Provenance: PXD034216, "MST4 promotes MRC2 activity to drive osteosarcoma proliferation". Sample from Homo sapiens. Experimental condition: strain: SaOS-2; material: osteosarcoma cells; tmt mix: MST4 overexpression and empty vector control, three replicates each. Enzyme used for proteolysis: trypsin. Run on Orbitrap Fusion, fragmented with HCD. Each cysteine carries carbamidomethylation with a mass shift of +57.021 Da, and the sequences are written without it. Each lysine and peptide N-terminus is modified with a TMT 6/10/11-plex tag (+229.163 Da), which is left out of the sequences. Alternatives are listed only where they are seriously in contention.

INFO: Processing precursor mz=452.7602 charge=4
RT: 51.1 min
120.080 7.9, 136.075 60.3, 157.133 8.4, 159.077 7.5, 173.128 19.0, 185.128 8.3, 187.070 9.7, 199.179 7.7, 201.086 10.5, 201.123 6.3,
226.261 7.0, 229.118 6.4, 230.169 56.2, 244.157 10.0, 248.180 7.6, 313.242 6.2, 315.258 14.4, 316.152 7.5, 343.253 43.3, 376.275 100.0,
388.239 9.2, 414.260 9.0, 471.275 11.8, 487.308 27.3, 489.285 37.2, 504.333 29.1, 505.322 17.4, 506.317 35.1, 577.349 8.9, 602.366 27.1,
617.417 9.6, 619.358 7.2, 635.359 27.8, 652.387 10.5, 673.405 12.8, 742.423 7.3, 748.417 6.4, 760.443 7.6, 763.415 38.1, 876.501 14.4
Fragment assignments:
136.075: Y immonium
157.133: internal LA-28
185.128: internal LA
201.086: internal AE
230.169: tag ion
244.157: y(2)-18^2
315.258: a(1)
343.253: b(1)
376.275: y(1)
487.308: y(2)-18
505.322: y(2)
506.317: b(2)
619.358: y(3)
635.359: b(3)
763.415: b(4)
876.501: b(5)
Best match: LYEQILAENEK
How sure: high
Modified residues: only the fixed ones | Theoretical neutral mass: 1807.0133 Da | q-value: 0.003 | Protein's organism: Homo sapiens | Residues whose order the peaks leave open: L6-E8